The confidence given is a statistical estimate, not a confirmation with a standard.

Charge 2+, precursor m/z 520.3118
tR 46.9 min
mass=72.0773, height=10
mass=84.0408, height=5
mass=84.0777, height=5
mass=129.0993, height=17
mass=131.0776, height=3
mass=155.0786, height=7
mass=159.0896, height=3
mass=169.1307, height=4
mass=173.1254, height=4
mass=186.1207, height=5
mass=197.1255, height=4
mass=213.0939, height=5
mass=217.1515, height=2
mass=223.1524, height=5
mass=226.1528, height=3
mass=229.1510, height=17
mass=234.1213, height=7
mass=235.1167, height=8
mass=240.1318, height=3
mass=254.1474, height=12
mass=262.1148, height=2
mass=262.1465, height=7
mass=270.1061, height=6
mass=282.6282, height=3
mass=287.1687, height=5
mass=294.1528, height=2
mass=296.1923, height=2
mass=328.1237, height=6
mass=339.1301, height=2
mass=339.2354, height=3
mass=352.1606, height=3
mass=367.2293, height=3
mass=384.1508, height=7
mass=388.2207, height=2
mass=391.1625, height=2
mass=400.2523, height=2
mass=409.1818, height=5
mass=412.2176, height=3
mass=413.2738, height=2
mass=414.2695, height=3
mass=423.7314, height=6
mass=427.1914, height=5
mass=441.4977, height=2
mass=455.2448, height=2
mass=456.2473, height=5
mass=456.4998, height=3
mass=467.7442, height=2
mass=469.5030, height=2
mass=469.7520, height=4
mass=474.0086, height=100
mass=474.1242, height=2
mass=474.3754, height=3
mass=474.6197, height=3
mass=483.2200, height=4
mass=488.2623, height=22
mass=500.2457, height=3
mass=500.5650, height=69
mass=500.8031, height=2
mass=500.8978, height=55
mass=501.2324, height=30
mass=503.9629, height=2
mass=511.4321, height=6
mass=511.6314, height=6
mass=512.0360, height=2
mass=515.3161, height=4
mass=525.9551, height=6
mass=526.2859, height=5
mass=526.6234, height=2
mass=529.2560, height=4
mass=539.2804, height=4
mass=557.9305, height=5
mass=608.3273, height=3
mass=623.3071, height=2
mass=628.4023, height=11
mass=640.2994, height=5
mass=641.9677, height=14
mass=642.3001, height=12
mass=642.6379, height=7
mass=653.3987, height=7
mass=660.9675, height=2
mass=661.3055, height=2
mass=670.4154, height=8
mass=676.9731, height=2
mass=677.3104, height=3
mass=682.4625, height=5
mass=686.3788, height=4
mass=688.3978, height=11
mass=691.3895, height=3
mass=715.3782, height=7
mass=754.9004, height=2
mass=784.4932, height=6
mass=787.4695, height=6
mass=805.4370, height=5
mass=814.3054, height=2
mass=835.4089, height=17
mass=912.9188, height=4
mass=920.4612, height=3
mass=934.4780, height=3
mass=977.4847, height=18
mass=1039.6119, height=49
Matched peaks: y2 +PL = 229.15, y4 +GK = 414.27, y5 +T = 515.32, y6 +I = 628.40, y8 +GV = 784.49, b5 = 412.22, y3-H2O = 339.24, precursor = 1039.61
Candidate peptides:
1) SAPGVITGKPL (0.60)

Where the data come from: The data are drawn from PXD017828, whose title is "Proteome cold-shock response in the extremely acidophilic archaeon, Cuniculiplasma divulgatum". Species sampled: Cuniculiplasma divulgatum. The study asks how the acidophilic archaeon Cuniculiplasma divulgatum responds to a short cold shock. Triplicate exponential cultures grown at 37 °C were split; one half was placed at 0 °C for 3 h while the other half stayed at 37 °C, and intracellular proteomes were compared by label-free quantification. The sample: strain: S5 (JCM 30642T); material: cells; medium: modified DSMZ medium 88. Proteins were subjected to digestion with trypsin.